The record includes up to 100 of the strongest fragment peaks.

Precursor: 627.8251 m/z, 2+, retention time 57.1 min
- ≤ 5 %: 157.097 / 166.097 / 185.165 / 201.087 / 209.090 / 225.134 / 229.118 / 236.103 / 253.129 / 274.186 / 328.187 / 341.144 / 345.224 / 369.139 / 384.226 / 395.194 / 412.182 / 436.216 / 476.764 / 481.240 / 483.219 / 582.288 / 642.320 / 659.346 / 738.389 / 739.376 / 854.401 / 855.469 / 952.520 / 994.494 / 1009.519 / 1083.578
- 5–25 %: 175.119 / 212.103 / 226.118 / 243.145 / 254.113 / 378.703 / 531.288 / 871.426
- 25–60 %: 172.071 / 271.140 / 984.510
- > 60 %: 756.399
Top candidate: NGVLDPQGEAVR (99%)
Mods: none
Chemical formula: C52H87N17O19
Calculated mass: 1253.6364 Da
Precursor error: -0.6 ppm
Intensity explained: 93%
Bonds covered: 9 of 11
Protein: Phosphoribosylformylglycinamidine synthase subunit PurS (purS, Q5LS80)
Residues: 11-22
Measured neutral mass: 1253.636 Da
Ion assignments:
y7: 756.399
b3: 271.140
b2: 172.071
y9: 984.510
y8: 871.426
b3-NH3: 254.113
y7^2: 378.703
a3: 243.145
internal PQ: 226.118
y5: 531.288
y1: 175.119
y3: 345.224
b3-H2O: 253.129
y7-NH3: 739.376
y6: 659.346
y7-H2O: 738.389
internal PQGE: 412.182
internal DPQ: 341.144
internal LD: 229.118
internal VLD: 328.187
internal GV: 157.097
y6-NH3: 642.320
internal PQGEAV: 582.288
y8-NH3: 854.401
b4: 384.226
y2: 274.186
y10: 1083.578
y8^2: 436.216
internal EA: 201.087
b5-H2O: 481.240
internal PQGEA: 483.219

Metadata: Species listed for the study: Alteromonas macleodii and Ruegeria pomeroyi DSS-3. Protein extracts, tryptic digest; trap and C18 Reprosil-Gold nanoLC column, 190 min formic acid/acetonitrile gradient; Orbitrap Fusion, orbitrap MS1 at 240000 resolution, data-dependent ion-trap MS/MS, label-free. Conditions of this sample: strain: DSS-3; material: cells; medium: glucose + acetate. Proteins were digested with trypsin. Measured on Orbitrap Fusion.